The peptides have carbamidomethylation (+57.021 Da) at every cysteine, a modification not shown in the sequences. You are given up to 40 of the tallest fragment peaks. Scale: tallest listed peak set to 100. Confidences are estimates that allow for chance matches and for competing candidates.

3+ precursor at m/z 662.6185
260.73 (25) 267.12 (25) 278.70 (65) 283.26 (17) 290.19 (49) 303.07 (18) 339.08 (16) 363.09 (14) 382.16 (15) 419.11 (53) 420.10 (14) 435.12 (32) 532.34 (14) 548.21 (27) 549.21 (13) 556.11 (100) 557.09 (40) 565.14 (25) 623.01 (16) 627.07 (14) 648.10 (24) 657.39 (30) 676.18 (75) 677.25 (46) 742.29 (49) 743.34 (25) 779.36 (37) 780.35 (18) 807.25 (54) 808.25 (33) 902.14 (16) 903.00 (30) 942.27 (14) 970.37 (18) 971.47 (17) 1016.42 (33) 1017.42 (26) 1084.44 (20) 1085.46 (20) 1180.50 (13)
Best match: YRDLQMYNCWHEDR
Match probability: 99%
Close rivals: none found
Molecular formula: C85H120N26O26S2; Monoisotopic mass: 1984.8309 Da; Explained intensity: 67%; Source protein: Asparagine synthetase [glutamine-hydrolyzing] 2 (asnH, P42113); Position in protein: 461-474; Order not shown by the fragments: Y1-D3, D13-R14
Peak assignments:
290.19,y2
419.11,y3
556.11,y4
278.70,y4^2
742.29,y5
1016.42,y7
435.12,b3
548.21,b4
676.18,b5
807.25,b6
970.37,b7
1084.44,b8
623.01,b9^2
303.07,b2-NH3
779.36,a6
420.10,y3 13C
549.21,b4 13C
557.09,y4 13C
743.34,y5 13C
808.25,b6 13C
1017.42,y7 13C

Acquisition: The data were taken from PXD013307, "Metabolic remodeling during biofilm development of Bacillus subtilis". Organism: Bacillus subtilis subsp. subtilis NCIB 3610 = ATCC 6051 = DSM 10. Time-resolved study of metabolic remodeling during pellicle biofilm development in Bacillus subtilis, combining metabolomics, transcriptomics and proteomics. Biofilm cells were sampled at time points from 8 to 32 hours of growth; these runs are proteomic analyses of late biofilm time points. Sample conditions: strain: NCIB 3610; material: pellicle biofilm cells; time: 28 h. The protease used was trypsin. Fragmentation was carried out by HCD. Fragment tolerance: 0.5 m/z.